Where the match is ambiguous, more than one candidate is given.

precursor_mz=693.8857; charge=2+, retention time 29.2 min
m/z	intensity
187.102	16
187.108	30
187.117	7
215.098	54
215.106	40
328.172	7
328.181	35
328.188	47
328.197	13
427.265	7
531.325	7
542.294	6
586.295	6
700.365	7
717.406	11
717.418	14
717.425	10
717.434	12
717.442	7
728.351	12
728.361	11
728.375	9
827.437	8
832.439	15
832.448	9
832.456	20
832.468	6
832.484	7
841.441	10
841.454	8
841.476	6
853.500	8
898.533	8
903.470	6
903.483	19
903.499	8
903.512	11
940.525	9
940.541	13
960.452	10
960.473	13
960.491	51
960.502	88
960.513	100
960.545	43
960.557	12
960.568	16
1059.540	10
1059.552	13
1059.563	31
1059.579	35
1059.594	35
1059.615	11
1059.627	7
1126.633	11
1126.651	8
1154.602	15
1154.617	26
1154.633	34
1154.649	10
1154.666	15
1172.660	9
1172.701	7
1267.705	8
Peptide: DVLVGADSVRAAIT
Chance of being right: 99%
Lower-ranked matches: -
Elemental formula: C59H103N17O21; Precursor mass error: +3.9 ppm; Matched intensity: 33%; Cleavages seen: 10 of 13; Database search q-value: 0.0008; Species: Homo sapiens; Precursor neutral mass: 1385.757 Da; Order not fixed by the main ion series: D1-V2, S8-V9, R10-A11
Annotation:
187.102	16	?
187.108	30	a2
187.117	7	?
215.098	54	?
215.106	40	b2
328.172	7	?
328.181	35	?
328.188	47	b3
328.197	13	?
427.265	7	?
531.325	7	y5
542.294	6	b11++
586.295	6	?
700.365	7	?
717.406	11	?
717.418	14	?
717.425	10	y7
717.434	12	?
717.442	7	?
728.351	12	?
728.361	11	?
728.375	9	?
827.437	8	?
832.439	15	?
832.448	9	?
832.456	20	y8
832.468	6	?
832.484	7	?
841.441	10	?
841.454	8	?
841.476	6	?
853.500	8	?
898.533	8	?
903.470	6	?
903.483	19	y9
903.499	8	?
903.512	11	?
940.525	9	?
940.541	13	?
960.452	10	?
960.473	13	?
960.491	51	?
960.502	88	?
960.513	100	y10
960.545	43	?
960.557	12	?
960.568	16	?
1059.540	10	?
1059.552	13	?
1059.563	31	?
1059.579	35	y11
1059.594	35	?
1059.615	11	?
1059.627	7	?
1126.633	11	a12
1126.651	8	?
1154.602	15	?
1154.617	26	b12
1154.633	34	?
1154.649	10	y12-H2O
1154.666	15	?
1172.660	9	y12
1172.701	7	?
1267.705	8	b13

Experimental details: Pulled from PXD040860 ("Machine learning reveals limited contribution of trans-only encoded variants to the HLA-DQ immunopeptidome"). Source organism: Homo sapiens. Sample details: run type: fraction series; strain: IHW09100; material: HLA-homozygous B lymphoblastoid cells; medium: RPMI with 15% fetal bovine serum and sodium pyruvate; extract: HLA-DQ-bound peptides (SPVL3 antibody affinity eluate); fraction: RP-HPLC fraction 21. The samples were not digested with a protease. Mass spectrometer used: TripleTOF 5600.